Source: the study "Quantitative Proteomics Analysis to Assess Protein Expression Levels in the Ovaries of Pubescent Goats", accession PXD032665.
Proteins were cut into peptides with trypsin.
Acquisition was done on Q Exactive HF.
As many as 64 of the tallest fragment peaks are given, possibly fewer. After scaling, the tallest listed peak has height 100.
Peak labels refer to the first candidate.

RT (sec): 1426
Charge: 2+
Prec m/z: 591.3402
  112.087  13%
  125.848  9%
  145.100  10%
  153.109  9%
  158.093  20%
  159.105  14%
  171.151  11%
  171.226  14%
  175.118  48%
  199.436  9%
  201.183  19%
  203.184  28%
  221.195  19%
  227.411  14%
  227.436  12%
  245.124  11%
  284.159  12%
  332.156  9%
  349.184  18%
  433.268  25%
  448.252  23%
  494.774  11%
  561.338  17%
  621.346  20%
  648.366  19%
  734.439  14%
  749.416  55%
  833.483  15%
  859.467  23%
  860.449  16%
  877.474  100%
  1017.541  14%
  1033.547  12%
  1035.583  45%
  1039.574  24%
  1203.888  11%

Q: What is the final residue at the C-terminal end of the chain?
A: It is arginine (R).

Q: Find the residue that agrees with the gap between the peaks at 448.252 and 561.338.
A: They sit 113.086 apart, and that matches leucine or isoleucine (L/I) (residue mass 113.084).

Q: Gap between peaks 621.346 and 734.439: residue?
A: Difference 113.093, in line with leucine or isoleucine (L/I) (residue mass 113.084).

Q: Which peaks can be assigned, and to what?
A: 175.118: y1+ | 349.184: y3+ | 448.252: y4+ | 561.338: y5+ | 648.366: y6+ | 749.416: y7+ | 433.268: b1+ | 621.346: b3+ | 734.439: b4+ | 158.093: y1-NH3+ | 245.124: y2-NH3+ | 332.156: y3-NH3+ | 112.087: imm R-NH3

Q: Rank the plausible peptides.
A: [iTRAQ8plex]-QTSLVSSR (confidence 99%)

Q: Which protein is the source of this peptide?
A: SNW domain-containing protein 1 (SNW1, A0A452E277), residues 31 to 38.